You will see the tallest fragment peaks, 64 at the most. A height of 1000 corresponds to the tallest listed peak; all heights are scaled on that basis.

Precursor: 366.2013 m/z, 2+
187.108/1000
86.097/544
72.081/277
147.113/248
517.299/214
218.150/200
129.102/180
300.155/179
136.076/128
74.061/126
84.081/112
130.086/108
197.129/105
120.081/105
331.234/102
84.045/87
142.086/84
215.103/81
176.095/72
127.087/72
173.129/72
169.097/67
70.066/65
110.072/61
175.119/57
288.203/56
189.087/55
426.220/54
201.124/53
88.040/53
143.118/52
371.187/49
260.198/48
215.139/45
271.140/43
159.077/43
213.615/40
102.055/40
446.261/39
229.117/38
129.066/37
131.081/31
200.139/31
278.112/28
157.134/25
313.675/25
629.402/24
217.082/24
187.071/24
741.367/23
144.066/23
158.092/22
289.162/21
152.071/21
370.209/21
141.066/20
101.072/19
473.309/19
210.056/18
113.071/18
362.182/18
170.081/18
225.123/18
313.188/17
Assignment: DVADLAK (95%)
Mods: none; Elemental formula: C31H54N8O12; Calculated monoisotopic mass: 730.3861 Da; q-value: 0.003; From protein: Serine hydroxymethyltransferase (mel-32, P50432); Protein positions: 484-490; Stretches of unproven order: D1-V2
Peak annotations:
187.108/1000 "a2"
86.097/544 "imm L/I"
72.081/277 "imm V"
147.113/248 "y1"
517.299/214 "y5"
218.150/200 "y2"
129.102/180 "y1-H2O"
300.155/179 "internal-ADL"
136.076/128 "none"
74.061/126 "none"
84.081/112 "imm K-NH3"
130.086/108 "y1-NH3"
197.129/105 "none"
120.081/105 "none"
331.234/102 "y3"
84.045/87 "none"
142.086/84 "none"
215.103/81 "b2"
176.095/72 "none"
127.087/72 "none"
173.129/72 "none"
169.097/67 "none"
70.066/65 "none"
110.072/61 "none"
175.119/57 "none"
288.203/56 "none"
189.087/55 "none"
426.220/54 "none"
201.124/53 "y2-NH3"
88.040/53 "a1"
143.118/52 "none"
371.187/49 "none"
260.198/48 "none"
215.139/45 "none"
271.140/43 "none"
159.077/43 "internal-AD-CO"
213.615/40 "none"
102.055/40 "none"
446.261/39 "y4"
229.117/38 "internal-DL"
129.066/37 "none"
131.081/31 "none"
200.139/31 "y2-H2O"
278.112/28 "none"
157.134/25 "none"
313.675/25 "none"
629.402/24 "none"
217.082/24 "none"
187.071/24 "internal-AD"
741.367/23 "none"
144.066/23 "none"
158.092/22 "none"
289.162/21 "none"
152.071/21 "none"
370.209/21 "none"
141.066/20 "none"
101.072/19 "none"
473.309/19 "none"
210.056/18 "none"
113.071/18 "none"
362.182/18 "none"
170.081/18 "none"
225.123/18 "none"
313.188/17 "none"

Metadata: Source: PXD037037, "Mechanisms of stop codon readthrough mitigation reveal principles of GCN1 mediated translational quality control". The study covers Caenorhabditis elegans and Homo sapiens. The digestion used trypsin. Mass spectrometer Q Exactive HF, fragmentation HCD.